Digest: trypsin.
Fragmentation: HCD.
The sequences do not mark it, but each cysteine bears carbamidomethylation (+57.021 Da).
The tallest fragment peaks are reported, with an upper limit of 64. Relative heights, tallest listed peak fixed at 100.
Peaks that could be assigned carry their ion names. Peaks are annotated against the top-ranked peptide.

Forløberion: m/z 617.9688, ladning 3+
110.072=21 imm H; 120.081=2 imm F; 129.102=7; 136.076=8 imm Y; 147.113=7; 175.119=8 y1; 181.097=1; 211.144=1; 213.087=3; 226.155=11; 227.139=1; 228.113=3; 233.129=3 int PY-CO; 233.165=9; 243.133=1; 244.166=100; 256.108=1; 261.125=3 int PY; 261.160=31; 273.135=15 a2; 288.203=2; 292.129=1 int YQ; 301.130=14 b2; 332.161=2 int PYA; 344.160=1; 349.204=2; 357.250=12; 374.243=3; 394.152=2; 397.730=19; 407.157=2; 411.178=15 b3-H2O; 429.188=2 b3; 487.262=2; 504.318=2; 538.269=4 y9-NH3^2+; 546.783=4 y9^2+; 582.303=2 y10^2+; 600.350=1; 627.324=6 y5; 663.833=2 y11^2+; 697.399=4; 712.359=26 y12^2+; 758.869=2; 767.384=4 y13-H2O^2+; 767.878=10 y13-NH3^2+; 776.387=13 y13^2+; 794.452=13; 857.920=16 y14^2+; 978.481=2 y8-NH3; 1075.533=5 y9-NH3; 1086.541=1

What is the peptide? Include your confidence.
{"HYQPYAPPRDFAAYR": "secure, 99%"}

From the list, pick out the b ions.
b2 and b3.